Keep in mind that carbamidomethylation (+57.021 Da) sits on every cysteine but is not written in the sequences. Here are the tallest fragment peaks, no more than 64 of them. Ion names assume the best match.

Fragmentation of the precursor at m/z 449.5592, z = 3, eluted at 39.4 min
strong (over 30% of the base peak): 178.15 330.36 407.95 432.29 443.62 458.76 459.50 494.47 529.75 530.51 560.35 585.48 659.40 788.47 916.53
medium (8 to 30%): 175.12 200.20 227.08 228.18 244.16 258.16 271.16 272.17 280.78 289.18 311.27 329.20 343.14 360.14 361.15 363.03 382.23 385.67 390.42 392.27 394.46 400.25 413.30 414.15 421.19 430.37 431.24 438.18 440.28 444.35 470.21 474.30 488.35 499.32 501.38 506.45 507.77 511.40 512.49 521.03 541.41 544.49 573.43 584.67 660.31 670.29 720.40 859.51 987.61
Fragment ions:
m/z 175.12: y1
m/z 361.15: y2
m/z 432.29: y3
m/z 560.35: y4
m/z 659.40: y5
m/z 788.47: y6
m/z 859.51: y7
m/z 430.37: y7^2
m/z 916.53: y8
m/z 987.61: y9
m/z 494.47: y9^2
m/z 529.75: y10^2
m/z 289.18: b2
m/z 360.14: b3
m/z 488.35: b5
m/z 414.15: b4-NH3
m/z 470.21: b5-H2O
m/z 670.29: b7-H2O
m/z 271.16: b6-H2O^2 or b2-H2O
m/z 343.14: b3-NH3 or y2-H2O
m/z 443.62: precursor-H2O^3
m/z 660.31: y5 M+1
Likeliest peptide: CQAAGAEVKAWR (99%)
Chemical formula: C57H91N19O17S
Calculated mass: 1345.6561 Da
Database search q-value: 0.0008
Protein: IgGFc-binding protein-like (LOC110091486, A0A6J0VEL6)
Location: 1202-1213
Observed mass: 1345.656 Da
Order not shown by the fragments: C1-Q2

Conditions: In terms of species, the sample is from Pogona vitticeps. The sample was digested using trypsin. The spectra were recorded on Orbitrap Fusion Lumos. Fragment masses are of low resolution, good to about 0.5 m/z.